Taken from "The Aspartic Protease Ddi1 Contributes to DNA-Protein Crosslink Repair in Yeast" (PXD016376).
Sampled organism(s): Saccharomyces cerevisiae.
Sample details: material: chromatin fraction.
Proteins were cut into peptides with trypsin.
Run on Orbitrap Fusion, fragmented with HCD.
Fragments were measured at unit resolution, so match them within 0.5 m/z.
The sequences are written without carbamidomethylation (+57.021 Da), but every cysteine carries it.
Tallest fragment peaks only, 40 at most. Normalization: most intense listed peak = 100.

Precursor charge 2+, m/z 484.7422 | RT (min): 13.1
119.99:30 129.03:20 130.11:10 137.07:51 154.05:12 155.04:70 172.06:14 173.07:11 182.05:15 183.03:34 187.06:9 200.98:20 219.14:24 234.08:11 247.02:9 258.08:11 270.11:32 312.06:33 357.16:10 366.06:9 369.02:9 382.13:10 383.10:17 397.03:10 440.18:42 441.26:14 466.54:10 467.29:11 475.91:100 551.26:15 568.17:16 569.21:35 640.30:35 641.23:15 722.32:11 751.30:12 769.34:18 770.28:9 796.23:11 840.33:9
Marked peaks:
| m/z | ion |
|---|---|
| 137.07 | y1-18 |
| 155.04 | y1 |
| 172.06 | a2 |
| 182.05 | b2-18 |
| 183.03 | b2-17 |
| 270.11 | y2 |
| 312.06 | b3-17 |
| 382.13 | b4-18 |
| 383.10 | y3 or b4-17 |
| 440.18 | y4 |
| 441.26 | y4 isotope |
| 475.91 | precursor-18^2+ |
| 551.26 | y5-18 |
| 568.17 | b6-18 |
| 569.21 | y5 |
| 640.30 | y6 |
| 641.23 | y6 isotope |
| 751.30 | y7-18 |
| 769.34 | y7 |
| 770.28 | y7 isotope |
| 796.23 | b8-18 |
| 840.33 | y8 |
First choice: QAEAEGLDK[Label:13C(6)15N(2)] (99%)
Molecular formula: C33[13C]6H65N9[15N]2O17 | Monoisotopic mass: 967.4702 Da | Error: -0.4 ppm | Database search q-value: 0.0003 | From protein: 3-isopropylmalate dehydratase (LEU1, P07264) | Species: Saccharomyces cerevisiae | Precursor neutral mass: 967.470 Da | Order taken from the database: G6-L7